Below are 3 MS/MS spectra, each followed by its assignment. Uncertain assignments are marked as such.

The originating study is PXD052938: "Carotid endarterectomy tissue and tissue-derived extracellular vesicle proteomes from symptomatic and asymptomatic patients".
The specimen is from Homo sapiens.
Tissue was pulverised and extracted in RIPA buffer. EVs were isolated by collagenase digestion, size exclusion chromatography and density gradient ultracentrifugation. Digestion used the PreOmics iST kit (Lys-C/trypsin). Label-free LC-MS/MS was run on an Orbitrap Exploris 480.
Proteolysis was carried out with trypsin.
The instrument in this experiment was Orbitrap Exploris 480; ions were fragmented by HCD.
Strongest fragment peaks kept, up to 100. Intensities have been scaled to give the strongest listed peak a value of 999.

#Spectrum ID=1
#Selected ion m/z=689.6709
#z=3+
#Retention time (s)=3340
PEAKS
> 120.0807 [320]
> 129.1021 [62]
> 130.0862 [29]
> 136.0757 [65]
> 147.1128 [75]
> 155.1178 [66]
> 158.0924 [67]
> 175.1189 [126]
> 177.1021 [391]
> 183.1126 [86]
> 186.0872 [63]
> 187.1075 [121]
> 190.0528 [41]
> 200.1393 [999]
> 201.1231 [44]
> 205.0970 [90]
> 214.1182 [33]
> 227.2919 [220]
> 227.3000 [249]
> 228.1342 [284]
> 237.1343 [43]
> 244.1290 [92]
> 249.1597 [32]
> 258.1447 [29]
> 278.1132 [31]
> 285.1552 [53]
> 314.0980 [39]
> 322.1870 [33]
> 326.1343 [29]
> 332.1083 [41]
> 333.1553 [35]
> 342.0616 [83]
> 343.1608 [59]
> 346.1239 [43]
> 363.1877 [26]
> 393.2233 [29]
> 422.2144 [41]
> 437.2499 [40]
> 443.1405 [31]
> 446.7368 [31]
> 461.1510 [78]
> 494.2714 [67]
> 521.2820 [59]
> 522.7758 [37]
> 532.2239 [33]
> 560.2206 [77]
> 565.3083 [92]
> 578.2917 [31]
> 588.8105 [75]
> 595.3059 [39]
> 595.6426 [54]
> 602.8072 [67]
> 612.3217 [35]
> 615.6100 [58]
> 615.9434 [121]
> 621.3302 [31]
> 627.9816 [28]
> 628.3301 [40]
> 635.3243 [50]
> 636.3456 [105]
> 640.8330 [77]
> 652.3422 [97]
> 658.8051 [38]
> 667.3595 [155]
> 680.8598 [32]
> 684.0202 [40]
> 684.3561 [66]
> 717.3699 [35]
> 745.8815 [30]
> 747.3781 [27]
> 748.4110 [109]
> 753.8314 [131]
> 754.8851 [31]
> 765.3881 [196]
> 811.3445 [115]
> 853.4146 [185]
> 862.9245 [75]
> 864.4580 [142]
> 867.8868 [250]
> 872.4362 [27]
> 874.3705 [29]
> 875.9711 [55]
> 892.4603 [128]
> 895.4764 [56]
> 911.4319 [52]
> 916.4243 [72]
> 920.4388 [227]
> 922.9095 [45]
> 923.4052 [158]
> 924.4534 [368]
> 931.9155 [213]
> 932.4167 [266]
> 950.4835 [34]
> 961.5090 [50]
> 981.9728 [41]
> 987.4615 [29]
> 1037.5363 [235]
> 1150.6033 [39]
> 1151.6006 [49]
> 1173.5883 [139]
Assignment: NIDSEEVGK[Carboxymethyl]IASNSATAFR
ID confidence: 75%
Assigned peaks:
200.1393  a2
924.4534  y9
120.0807  F immonium
228.1342  b2
1037.5363  y10
920.4388  y17^2+
853.4146  y8
175.1189  y1
652.3422  y6
565.3083  y5
244.1290  int(ATA)
461.1510  int(DSEE)
640.8330  y12^2+
862.9245  y16^2+
494.2714  y4
158.0924  y1-NH3
343.1608  b3
911.4319  y17-H2O^2+
346.1239  int(SEE)
332.1083  int(DSE)
314.0980  int(DSE-H2O)
612.3217  y11^2+
322.1870  y2
754.8851  y14^2+
745.8815  y14-H2O^2+
393.2233  y3
326.1343  b3-NH3

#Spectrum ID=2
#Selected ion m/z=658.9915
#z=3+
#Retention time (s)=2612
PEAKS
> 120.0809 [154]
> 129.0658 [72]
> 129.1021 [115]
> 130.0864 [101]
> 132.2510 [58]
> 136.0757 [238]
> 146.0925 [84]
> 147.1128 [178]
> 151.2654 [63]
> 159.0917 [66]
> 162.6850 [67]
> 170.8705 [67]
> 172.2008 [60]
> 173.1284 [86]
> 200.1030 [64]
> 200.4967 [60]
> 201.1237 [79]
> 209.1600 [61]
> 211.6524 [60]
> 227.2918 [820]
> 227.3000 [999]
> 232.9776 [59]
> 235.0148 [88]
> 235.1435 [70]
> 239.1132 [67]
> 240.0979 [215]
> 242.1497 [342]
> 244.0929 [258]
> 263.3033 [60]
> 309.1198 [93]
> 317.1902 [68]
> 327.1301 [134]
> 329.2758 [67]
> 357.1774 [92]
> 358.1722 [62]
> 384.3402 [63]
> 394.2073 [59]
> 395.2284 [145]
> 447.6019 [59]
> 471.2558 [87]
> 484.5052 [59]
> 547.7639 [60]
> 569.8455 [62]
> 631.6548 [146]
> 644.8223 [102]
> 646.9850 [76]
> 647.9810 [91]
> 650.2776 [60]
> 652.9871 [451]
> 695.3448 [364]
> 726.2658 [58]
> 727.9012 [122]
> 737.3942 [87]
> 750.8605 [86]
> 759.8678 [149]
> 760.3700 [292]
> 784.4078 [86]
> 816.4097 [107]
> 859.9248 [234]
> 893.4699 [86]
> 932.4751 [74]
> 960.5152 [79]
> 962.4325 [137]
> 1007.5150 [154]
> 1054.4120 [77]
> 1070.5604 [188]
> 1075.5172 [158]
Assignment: QQSLETAM[Oxidation]SFVARN[Deamidated]TFK
ID confidence: 98%
Molecular formula: C85H135N23O29S
Explained intensity: 32%
Taxon: Homo sapiens
Assigned peaks:
652.9871  prec-H2O^3+
695.3448  y12^2+
859.9248  y15^2+
240.0979  b2-NH3
1070.5604  y9
147.1128  y1
120.0809  F immonium
759.8678  y13^2+
395.2284  y3
327.1301  b3-NH3
129.1021  y1-H2O
816.4097  y14^2+
644.8223  y11^2+
130.0864  y1-NH3
737.3942  y6
784.4078  y14-CH4SO^2+
750.8605  y13-H2O^2+
239.1132  b2-H2O

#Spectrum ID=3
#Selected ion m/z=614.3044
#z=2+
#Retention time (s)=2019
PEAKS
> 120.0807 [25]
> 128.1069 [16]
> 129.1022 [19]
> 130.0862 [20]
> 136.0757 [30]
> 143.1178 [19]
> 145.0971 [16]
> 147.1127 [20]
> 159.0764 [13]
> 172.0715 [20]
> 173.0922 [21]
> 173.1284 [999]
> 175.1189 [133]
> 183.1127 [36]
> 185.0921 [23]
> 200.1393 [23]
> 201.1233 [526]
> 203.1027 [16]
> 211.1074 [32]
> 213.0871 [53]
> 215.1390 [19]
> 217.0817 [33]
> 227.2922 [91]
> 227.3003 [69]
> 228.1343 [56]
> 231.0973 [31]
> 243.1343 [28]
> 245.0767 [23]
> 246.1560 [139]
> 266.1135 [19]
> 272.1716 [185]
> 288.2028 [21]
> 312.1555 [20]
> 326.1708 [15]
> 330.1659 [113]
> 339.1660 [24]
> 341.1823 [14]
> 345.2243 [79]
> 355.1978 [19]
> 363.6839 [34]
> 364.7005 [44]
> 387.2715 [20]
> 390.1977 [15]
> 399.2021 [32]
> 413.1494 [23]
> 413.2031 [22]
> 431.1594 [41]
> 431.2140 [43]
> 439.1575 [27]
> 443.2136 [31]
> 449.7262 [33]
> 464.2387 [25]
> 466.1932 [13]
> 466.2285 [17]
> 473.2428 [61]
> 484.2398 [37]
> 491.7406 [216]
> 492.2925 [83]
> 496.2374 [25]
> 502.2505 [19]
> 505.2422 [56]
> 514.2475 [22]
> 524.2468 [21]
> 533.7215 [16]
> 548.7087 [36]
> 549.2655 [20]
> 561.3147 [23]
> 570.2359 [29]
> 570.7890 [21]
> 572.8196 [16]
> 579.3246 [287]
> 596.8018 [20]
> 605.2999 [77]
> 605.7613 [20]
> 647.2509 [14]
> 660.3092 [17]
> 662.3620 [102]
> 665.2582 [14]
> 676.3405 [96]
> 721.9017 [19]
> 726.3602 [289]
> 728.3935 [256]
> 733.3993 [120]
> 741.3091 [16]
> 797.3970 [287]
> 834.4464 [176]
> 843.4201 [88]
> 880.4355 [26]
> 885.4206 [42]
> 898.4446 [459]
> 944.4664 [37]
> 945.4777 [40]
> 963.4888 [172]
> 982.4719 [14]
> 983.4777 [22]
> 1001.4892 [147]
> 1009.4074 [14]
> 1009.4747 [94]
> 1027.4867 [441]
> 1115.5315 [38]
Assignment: SLETAM[Oxidation]SFVAR
ID confidence: 99%
Molecular formula: C52H86N14O18S
Explained intensity: 69%
Taxon: Homo sapiens
Assigned peaks:
173.1284  a2
201.1233  b2
898.4446  y8
1027.4867  y9
726.3602  y6
579.3246  y5
797.3970  y7
834.4464  y8-CH4SO
963.4888  y9-CH4SO
246.1560  y2
175.1189  y1
733.3993  y7-CH4SO
330.1659  b3
662.3620  y6-CH4SO
1009.4747  y9-H2O
492.2925  y4
345.2243  y3
605.2999  prec-H2O^2+
505.2422  y9-H2O^2+
213.0871  int(ET-H2O)
431.2140  b4
484.2398  b5-H2O
183.1127  b2-H2O
363.6839  y6^2+
449.7262  y8^2+
399.2021  y7^2+
231.0973  int(ET)
243.1343  int(LE)
880.4355  y8-H2O
120.0807  F immonium
561.3147  y5-H2O
514.2475  y9^2+
413.2031  b4-H2O
570.7890  y10^2+
173.0922  int(TA)
312.1555  b3-H2O
502.2505  b5
215.1390  int(LE-CO)
203.1027  int(ET-CO)
145.0971  int(TA-CO)
390.1977  y7-H2O^2+